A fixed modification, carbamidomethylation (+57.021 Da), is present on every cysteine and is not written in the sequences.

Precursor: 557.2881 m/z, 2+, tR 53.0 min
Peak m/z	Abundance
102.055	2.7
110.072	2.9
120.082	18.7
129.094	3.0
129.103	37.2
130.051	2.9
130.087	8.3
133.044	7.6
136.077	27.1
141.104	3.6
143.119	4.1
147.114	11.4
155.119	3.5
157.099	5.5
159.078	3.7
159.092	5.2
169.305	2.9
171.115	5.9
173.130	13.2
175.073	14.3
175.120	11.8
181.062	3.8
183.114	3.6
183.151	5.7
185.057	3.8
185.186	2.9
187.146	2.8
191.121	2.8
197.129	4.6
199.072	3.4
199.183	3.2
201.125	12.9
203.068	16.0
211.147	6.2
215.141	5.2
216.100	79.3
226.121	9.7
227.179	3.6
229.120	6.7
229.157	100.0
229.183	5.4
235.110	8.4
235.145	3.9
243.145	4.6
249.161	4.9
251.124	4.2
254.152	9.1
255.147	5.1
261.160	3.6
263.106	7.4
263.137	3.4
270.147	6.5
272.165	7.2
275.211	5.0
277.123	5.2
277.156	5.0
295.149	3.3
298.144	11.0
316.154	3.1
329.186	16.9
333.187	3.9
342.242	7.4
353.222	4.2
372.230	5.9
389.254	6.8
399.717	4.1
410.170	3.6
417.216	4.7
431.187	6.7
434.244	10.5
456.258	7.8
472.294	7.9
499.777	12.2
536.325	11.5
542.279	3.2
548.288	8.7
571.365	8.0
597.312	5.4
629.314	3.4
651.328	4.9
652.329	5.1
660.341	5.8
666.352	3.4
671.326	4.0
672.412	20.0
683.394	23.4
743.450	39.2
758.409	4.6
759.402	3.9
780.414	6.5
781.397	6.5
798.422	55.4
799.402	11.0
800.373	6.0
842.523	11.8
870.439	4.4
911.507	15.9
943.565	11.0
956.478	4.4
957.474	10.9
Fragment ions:
| m/z | ion |
|---|---|
| 120.082 | imm(F) |
| 129.103 | y1-H2O |
| 130.087 | y1-NH3 |
| 147.114 | y1 |
| 175.073 | a2 |
| 185.057 | b2-H2O |
| 203.068 | b2 |
| 275.211 | y2 |
| 298.144 | b3-H2O |
| 316.154 | b3 |
| 372.230 | y3-NH3 |
| 389.254 | y3 |
| 399.717 | y6 2+ |
| 456.258 | y7 2+ |
| 499.777 | y8 2+ |
| 536.325 | y4 |
| 548.288 | parent-H2O 2+ |
| 683.394 | y5 |
| 780.414 | y6-H2O |
| 781.397 | y6-NH3 |
| 798.422 | y6 |
| 911.507 | y7 |
Proposed peptide: DSLDFFNKK
Probability: 99%
PTMs: none
Molecular formula: C51H76N12O16
Theoretical neutral mass: 1112.5502 Da
Mass error: +10.2 ppm
Cleavages seen: 8 of 8
Observed mass: 1112.562 Da
Order taken from the database: none

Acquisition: Proteins were digested with trypsin. Run on Orbitrap Fusion Lumos, fragmented with HCD.